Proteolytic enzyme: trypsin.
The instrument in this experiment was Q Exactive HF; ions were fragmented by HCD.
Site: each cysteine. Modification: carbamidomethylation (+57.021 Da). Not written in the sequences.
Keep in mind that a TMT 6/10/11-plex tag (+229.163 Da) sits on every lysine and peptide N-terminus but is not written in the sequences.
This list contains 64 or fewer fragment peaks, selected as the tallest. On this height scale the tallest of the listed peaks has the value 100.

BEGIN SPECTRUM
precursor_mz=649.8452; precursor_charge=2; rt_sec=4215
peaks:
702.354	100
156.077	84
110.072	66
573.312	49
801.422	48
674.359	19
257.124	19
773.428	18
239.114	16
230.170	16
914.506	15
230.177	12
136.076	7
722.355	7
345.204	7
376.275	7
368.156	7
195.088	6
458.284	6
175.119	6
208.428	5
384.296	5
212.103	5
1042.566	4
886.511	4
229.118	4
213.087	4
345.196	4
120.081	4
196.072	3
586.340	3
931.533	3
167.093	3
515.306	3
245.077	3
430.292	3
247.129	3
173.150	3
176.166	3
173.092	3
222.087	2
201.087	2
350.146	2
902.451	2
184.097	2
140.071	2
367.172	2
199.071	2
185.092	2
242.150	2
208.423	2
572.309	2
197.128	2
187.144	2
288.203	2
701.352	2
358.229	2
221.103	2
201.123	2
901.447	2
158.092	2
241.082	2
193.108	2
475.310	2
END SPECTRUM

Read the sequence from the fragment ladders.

The precursor sits at m/z 649.8452 with charge 2+, so the neutral mass is 1297.676 Da.

b series from the N-terminal end, starting value H+ (1.007):
b1 345.196: +344.189 = D with the terminal +229.16
b2 458.284: +113.088 = L/I
b3 573.312: +115.028 = D
b4 702.354: +129.042 = E
b5 801.422: +99.068 = V
b6 914.506: +113.084 = L/I
b7 1042.566: +128.060 = Q
Whole peptide (MH+, less water) minus the last b ion: 238.11 = possibly H + T (order not shown)

Reading, N- to C-terminus: DLDEVLQ[238.11] (unresolved stretches are given as masses). L stands for leucine or isoleucine, which have the same mass.

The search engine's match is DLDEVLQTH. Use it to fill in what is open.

238.11 Da is TH, whose residues add up to 238.107.
The whole peptide comes to 1297.672 Da, against 1297.676 measured.

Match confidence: 0.99
Marked peaks: b4 = 702.354, y1 = 156.077, H immonium = 110.072, b3 = 573.312, b5 = 801.422, a4 = 674.359, y2 = 257.124, a5 = 773.428, y2-H2O = 239.114, tag ion = 230.170, b6 = 914.506, y3-NH3 = 368.156, b2 = 458.284, b7 = 1042.566, a6 = 886.511, internal LD = 229.118, b1 = 345.196, internal DE = 245.077, a2 = 430.292, y3-H2O = 367.172, internal LQ = 242.150, internal LD-CO = 201.123